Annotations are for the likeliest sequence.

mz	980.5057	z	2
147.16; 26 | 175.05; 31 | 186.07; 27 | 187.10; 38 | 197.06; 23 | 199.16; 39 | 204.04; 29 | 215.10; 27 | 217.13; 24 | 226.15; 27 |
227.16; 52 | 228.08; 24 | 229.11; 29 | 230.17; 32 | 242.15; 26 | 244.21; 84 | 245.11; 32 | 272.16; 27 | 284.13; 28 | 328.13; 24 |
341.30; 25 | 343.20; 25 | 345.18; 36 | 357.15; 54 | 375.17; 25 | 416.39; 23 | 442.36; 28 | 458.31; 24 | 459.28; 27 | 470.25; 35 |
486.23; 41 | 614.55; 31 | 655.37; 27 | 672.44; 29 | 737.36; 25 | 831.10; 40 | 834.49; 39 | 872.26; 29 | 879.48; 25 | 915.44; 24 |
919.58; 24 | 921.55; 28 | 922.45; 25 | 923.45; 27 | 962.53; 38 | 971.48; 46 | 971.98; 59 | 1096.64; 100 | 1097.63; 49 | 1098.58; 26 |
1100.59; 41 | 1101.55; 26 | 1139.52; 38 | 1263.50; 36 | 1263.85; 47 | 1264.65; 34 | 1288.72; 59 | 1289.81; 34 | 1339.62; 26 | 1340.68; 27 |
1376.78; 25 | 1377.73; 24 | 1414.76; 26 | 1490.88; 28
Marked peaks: y2 244.21; precursor-18(2+) 971.98; b4 357.15; y2-17 227.16; y8(2+) 486.23; y9 1100.59; y14(2+) 831.10; b2 187.10; y3 345.18; y10 1263.50; b5 470.25; y5 614.55; a5 442.36; y12 1490.88; a3 272.16; y2-18 226.15; y1 147.16; y9+i 1101.55; y11 1376.78; y11+i 1377.73; y3-17 328.13; y4 458.31
Best hit: DALGLNIYEQNDRLTPK
Match confidence: 99%
Mods: none
Matched intensity: 37%
Cleavages seen: 13 of 16
Source protein: Moesin (MSN, P26038)
Species: Homo sapiens

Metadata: The biological material was derived from Homo sapiens. Sample details: material: cervical cytology cells (ThinPrep liquid-based sample); method: Orbitrap Fusion, DDA. Proteins were proteolysed with trypsin. Fragment masses are of low resolution, good to about 0.5 m/z.